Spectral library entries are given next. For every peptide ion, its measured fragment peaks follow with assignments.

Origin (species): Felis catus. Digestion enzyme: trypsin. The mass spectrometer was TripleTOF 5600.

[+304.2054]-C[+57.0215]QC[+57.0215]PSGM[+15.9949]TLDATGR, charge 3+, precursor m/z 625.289
<pre>
163.098 (100)
160.087 (79)
162.090 (73)
158.082 (71)
1057.530 (65) <y11-CH4SO>
725.339 (50) <a3>
593.298 (46) <b2>
404.229 (46) <y4>
465.241 (46) <b1>
632.338 (37) <y6>
133.041 (35)
162.102 (31)
519.240 (31)
313.191 (29)
519.259 (29) <y5>
873.442 (29) <y9-CH4SO>
753.328 (28) <b3>
937.444 (27) <y9>
960.476 (26) <y10-CH4SO>
662.312 (26)
565.312 (23) <a2>
201.182 (23)
317.200 (23)
323.222 (23)
502.300 (23)
305.218 (21)
145.105 (21)
163.109 (21)
312.143 (21)
465.258 (21)
816.428 (19) <y8-CH4SO>
482.253 (19)
733.409 (19)
734.401 (19)
607.255 (17)
429.213 (17)
942.474 (17)
161.112 (17)
219.190 (17)
374.232 (17)
</pre>
ID confidence: firm, 99%

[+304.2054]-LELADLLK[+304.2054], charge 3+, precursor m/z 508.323
<pre>
547.337 (100) <b2>
451.314 (92) <y1>
846.481 (75) <b5>
418.295 (52) <b1>
660.418 (37) <b3>
564.398 (35) <y2>
201.186 (28)
203.186 (20)
219.197 (20)
205.193 (19)
305.211 (18) <intact tag>
518.325 (16)
476.275 (14)
145.109 (13)
143.108 (13)
519.342 (13) <a2>
221.197 (13)
223.203 (11)
846.510 (11) <y5-NH3>
419.255 (10)
847.466 (10)
548.361 (9)
390.299 (8) <a1>
141.095 (8)
147.112 (8)
139.090 (8)
731.440 (8)
201.126 (7)
632.414 (7)
300.158 (7)
212.105 (7)
149.118 (7)
631.412 (7)
490.326 (6)
842.500 (6)
362.230 (6)
215.124 (5)
731.470 (5)
129.105 (5)
792.513 (4) <y4>
</pre>
ID confidence: firm, 99%